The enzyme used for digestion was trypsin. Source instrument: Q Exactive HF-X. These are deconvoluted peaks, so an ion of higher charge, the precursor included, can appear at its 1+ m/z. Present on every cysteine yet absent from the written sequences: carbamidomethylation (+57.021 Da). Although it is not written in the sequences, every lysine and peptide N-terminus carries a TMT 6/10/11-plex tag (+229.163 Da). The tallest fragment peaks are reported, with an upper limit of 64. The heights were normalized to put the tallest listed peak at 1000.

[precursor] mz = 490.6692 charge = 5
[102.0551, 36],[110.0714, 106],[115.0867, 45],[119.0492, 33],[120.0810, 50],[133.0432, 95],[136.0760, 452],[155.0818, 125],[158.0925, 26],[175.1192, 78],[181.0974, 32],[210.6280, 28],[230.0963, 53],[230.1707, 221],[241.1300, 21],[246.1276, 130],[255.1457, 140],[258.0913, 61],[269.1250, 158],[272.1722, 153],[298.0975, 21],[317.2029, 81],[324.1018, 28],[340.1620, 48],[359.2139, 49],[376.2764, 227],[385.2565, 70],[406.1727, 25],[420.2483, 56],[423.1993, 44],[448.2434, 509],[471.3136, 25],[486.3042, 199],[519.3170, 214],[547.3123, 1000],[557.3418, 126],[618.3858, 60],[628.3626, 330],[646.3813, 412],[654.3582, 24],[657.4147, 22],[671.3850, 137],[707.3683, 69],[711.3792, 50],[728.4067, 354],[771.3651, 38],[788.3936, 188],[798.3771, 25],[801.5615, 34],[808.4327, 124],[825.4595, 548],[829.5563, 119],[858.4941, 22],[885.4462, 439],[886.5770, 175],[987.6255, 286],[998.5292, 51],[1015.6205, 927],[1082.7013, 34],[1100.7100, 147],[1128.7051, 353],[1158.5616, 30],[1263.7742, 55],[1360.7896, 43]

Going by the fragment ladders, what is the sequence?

The uncharged mass of the precursor at m/z 490.6692 (5+) is 2448.310 Da.

y series, read from the C-terminus, starting from water plus a proton (19.018):
y1 376.2764: +357.2586 = K(+229.16)
y3 628.3626: +252.0862 = a mass that would fit D + H
y4 788.3936: +160.0310 = C(+57.02)
y5 885.4462: +97.0526 = P
y6 998.5292: +113.0830 = L/I
y7 1158.5616: +160.0324 = C(+57.02)
Last y -> MH+ (whole peptide): 1290.76 = residues left unassigned

Reading the b ions from the N-terminus, with a proton (1.007) as the start:
b1 359.2139: +358.2066 = E with the terminal +229.16
b3 829.5563: +470.3424 = a mass that would fit K(+229.16) + L/I
b4 886.5770: +57.0207 = G
b5 1015.6205: +129.0435 = E
b6 1128.7051: +113.0846 = L/I

Given the precursor mass, the b ion at 1128.7051 and the y ion at 1158.5616 break bonds that are 163.06 apart: Y

Together the steps give E{470.3424}GELYCLPC{252.0862}K, with each open stretch written as its mass. L is written for L/I.

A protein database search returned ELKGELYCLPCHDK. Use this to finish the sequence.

LK[TMT6plex] accounts for the 470.3424 gap (calc. 470.342).
HD accounts for the 252.0862 gap (calc. 252.086).
The whole peptide comes to 2448.311 Da, against 2448.310 measured.

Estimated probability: 99%
Fragment ions: y1+ +K at 376.2764, y3+ +HD at 628.3626, y4+ +C at 788.3936, y5+ +P at 885.4462, y6+ +L at 998.5292, y7+ +C at 1158.5616, b1+ +E at 359.2139, b3+ +LK at 829.5563, b4+ +G at 886.5770, b5+ +E at 1015.6205, b6+ +L at 1128.7051, b7++ +Y at 646.3813, y4-NH3+ at 771.3651, a3+ at 801.5615, a5+ at 987.6255, a6+ at 1100.7100, int LKGE at 657.4147, imm(E) at 102.0551, imm(H) at 110.0714, imm(C(cam)) at 133.0432, imm(Y) at 136.0760, intact tag at 230.1707